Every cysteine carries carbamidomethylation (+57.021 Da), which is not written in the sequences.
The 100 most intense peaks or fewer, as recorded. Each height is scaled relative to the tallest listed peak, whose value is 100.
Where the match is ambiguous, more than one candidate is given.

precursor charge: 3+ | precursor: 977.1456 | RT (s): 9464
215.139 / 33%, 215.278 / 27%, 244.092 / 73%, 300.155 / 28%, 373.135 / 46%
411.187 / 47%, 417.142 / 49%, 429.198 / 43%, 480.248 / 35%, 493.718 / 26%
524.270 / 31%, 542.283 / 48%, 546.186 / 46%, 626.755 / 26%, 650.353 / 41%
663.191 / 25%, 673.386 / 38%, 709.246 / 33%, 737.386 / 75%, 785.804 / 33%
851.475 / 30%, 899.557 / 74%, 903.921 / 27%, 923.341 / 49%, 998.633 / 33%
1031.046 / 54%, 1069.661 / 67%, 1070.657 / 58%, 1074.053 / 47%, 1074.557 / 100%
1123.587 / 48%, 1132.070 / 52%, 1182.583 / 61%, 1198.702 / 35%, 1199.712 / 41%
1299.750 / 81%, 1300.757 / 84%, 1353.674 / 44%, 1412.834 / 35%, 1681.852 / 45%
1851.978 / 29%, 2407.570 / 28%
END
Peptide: [+42.0106]-MNEEYDVIVLGTGLTECILSGIM[+15.9949]SVK (fairly confident)
Elemental formula: C126H209N29O44S3
Monoisotopic mass: 2928.4170 Da
Precursor error: -0.7 ppm
Share of listed intensity explained: 32%
Bond coverage: 10 of 25
From protein: Rab GDP dissociation inhibitor (GDI2, A0A671WSN2)
Precursor neutral mass: 2928.415 Da
Identified fragments: 737.386 y7, 899.557 y9-CH4SO, 923.341 b7, 417.142 b3, 1123.587 y10, 373.135 internal-NEE, 546.186 b4, 1681.852 y16, 1353.674 y12, 650.353 y6, 673.386 y7-CH4SO, 480.248 y4, 709.246 b5

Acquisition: The sample is from Sparus aurata. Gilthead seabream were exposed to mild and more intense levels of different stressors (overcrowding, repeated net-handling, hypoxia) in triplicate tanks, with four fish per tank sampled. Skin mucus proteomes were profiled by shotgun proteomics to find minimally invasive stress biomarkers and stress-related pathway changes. enzyme=trypsin. The instrument was Q Exactive.